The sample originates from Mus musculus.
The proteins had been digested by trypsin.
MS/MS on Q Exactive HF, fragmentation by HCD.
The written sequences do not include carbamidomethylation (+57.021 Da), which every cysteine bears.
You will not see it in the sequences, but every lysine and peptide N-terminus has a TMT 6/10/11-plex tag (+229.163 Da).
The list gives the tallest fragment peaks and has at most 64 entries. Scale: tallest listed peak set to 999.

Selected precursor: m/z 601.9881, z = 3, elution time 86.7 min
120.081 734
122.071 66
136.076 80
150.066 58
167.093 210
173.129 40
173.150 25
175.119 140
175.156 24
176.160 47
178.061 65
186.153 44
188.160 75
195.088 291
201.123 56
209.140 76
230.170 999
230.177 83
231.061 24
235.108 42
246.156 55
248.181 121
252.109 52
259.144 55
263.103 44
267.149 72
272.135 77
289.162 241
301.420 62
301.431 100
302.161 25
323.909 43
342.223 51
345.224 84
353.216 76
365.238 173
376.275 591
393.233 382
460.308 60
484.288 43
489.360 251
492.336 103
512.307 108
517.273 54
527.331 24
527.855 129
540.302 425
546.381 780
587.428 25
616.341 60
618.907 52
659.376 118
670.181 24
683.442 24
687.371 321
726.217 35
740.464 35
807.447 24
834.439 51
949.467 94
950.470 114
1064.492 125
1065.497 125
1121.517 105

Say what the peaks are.
| m/z | ion |
|---|---|
| 120.08 | imm F |
| 136.08 | imm Y |
| 167.09 | GH-CO internal |
| 195.09 | GH internal |
| 230.17 | whole tag |
| 231.06 | DD internal |
| 235.11 | FD-CO internal |
| 252.11 | GHG internal |
| 263.10 | FD internal |
| 342.22 | y4++ |
| 365.24 | a1 |
| 376.28 | y1 |
| 393.23 | b1 |
| 489.36 | y2 |
| 512.31 | a2 |
| 540.30 | b2 |
| 546.38 | y3 |
| 659.38 | a3 |
| 683.44 | y4 |
| 687.37 | b3 |
| 740.46 | y5 |
| 834.44 | b4 |
| 949.47 | b5 |
| 950.47 | b5 iso1 |
| 1064.49 | b6 |
| 1065.50 | b6 iso1 |
| 1121.52 | b7 |

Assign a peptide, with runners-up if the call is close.
YFFFDDGHGLK - 99%

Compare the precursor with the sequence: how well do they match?
Theory gives m/z 601.9872; the error is then +1.5 ppm.

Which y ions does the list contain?
y1, y2, y3, y4 and y5.